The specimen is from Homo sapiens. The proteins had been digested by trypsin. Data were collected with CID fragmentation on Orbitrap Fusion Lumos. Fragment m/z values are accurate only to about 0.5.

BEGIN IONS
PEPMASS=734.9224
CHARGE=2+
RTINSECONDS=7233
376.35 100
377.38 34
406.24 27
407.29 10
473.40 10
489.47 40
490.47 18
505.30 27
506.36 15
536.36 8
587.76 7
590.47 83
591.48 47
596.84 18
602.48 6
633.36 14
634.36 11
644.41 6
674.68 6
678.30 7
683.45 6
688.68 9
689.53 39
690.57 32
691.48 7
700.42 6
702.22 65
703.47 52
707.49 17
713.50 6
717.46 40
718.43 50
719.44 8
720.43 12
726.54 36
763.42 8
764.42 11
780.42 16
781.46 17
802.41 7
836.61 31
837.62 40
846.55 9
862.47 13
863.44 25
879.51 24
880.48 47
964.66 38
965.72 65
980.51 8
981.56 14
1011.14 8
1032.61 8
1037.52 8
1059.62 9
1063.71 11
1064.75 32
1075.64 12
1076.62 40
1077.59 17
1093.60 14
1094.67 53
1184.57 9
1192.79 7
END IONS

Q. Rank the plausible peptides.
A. NYQVQFVTLK[+229.1629]
Match confidence: near certain

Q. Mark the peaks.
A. y_1 = 376.35; y_2 = 489.47; y_3 = 590.47; y_4 = 689.53; y_5 = 836.61; y_6 = 964.66; y_7 = 1063.71; b_3 = 406.24; b_4 = 505.30; b_5 = 633.36; b_6 = 780.42; b_7 = 879.51; b_8 = 980.51; b_9 = 1093.60; b_6-NH3 = 763.42; b_7-NH3 = 862.47; b_9-H2O = 1075.64; b_9-NH3 = 1076.62; y_1 isotope = 377.38; b_3 isotope = 407.29; y_2 isotope = 490.47; b_9-NH3 isotope = 1077.59

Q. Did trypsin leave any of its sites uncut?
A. No missed cleavages.

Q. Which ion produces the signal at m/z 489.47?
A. The signal at m/z 489.47 is annotated y_2: the last 2 residues (LK), charge 1+.

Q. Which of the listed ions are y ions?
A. y1, y2, y3, y4, y5, y6 and y7.